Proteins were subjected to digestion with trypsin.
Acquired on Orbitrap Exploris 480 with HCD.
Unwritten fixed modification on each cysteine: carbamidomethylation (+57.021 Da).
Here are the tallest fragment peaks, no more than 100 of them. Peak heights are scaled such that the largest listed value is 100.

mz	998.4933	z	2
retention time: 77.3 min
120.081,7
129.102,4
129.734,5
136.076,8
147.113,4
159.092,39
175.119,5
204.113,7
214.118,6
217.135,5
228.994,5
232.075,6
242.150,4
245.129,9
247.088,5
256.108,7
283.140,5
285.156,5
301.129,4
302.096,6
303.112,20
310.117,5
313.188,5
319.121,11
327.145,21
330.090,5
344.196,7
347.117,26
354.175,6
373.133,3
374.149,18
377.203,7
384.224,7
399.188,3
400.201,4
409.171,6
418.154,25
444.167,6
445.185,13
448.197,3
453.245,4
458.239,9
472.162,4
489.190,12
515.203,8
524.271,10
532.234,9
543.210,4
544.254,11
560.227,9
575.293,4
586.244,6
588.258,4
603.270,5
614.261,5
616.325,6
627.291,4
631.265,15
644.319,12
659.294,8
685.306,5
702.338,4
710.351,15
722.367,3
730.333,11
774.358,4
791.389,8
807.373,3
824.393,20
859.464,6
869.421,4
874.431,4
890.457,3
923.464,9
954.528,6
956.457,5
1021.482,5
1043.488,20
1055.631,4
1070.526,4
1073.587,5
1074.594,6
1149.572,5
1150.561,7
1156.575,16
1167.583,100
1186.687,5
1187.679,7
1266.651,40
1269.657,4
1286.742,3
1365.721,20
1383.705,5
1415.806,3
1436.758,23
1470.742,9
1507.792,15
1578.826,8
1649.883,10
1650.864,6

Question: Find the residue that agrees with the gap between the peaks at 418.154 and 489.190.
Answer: The difference is 71.036, which corresponds to alanine (A), residue mass 71.037.

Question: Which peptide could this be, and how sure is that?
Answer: WCAAAAVVPFVNWFTEK, probability 0.99

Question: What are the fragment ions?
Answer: 120.081 imm(F), 129.102 y1-H2O, 147.113 y1, 159.092 imm(W), 214.118 VN internal, 217.135 PF-CO internal, 232.075 CA internal, 242.150 AAV internal, 245.129 PF internal, 285.156 AAAA internal, 301.129 NW internal, 303.112 CAA internal, 313.188 AAAV internal, 319.121 a2, 344.196 VPF internal, 347.117 b2, 374.149 CAAA internal, 377.203 y3, 400.201 VNW internal, 418.154 b3, 448.197 NWF internal, 458.239 PFVN internal, 489.190 b4, 524.271 y4, 532.234 a5, 560.227 b5, 575.293 y9-H2O^2, 603.270 a6, 631.265 b6, 644.319 PFVNW internal, 702.338 a7, 710.351 y5, 730.333 b7, 791.389 PFVNWF internal, 807.373 y6-NH3, 824.393 y6, 923.464 y7, 1070.526 y8, 1149.572 y9-H2O, 1150.561 y9-NH3, 1167.583 y9, 1266.651 y10, 1365.721 y11, 1436.758 y12, 1507.792 y13, 1578.826 y14

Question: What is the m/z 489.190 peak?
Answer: m/z 489.190 is due to b4, that is, the first 4 residues (WCAA), charge 1+.

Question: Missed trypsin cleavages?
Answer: The peptide contains none.